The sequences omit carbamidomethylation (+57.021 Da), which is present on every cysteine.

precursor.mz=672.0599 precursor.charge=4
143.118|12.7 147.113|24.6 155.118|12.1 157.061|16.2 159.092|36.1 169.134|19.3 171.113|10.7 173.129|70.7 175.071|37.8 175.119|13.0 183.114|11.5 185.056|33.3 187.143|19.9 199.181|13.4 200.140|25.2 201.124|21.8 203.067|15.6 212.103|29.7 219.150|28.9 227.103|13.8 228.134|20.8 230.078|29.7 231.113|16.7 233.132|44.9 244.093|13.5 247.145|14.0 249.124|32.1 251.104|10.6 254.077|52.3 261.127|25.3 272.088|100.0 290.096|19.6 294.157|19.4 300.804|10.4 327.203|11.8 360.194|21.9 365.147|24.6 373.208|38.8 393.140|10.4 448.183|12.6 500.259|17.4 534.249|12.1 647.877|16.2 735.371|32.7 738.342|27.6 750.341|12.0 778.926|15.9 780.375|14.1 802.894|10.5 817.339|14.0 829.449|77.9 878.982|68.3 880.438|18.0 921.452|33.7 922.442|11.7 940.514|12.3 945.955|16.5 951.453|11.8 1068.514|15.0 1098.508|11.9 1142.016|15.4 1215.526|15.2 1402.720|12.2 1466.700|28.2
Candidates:
  DSSLGGDYMGVHPMGLFWSM[Oxidation]KPEK (90%)
Mods: oxidation on M20
Elemental formula: C119H177N29O36S3
Error: +1.2 ppm
Precursor neutral mass: 2684.210 Da
Order taken from the database: D1-S2, G5-Y8, G10-H12, P13-L16, S19-K21, P22-E23
Peaks accounted for: 147.113 (y1) | 159.092 (imm. W) | 175.071 (a2) | 185.056 (b2-H2O) | 203.067 (b2) | 228.134 (int(LGG)) | 230.078 (int(GGD)) | 272.088 (b3-H2O) | 290.096 (b3) | 294.157 (int(GVH)) | 373.208 (y3) | 393.140 (int(GGDY)) | 735.371 (y6) | 880.438 (y15^2+) | 921.452 (y7) | 945.955 (y16^2+) | 1068.514 (y8) | 1142.016 (y20^2+) | 1402.720 (y12-CH4SO) | 1466.700 (y12)

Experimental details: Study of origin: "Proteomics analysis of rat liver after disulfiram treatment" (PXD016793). Sample source (organism): Rattus norvegicus. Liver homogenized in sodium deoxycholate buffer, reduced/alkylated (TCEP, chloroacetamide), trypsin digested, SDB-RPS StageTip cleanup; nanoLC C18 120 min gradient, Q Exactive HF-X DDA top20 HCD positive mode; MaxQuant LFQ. Experimental condition: strain: Sprague-Dawley; material: liver; treatment: disulfiram; dose: 100 mg/kg body weight; medium: standard diet; time: 12 weeks. Protein cleavage by trypsin. Precursor fragmentation: HCD.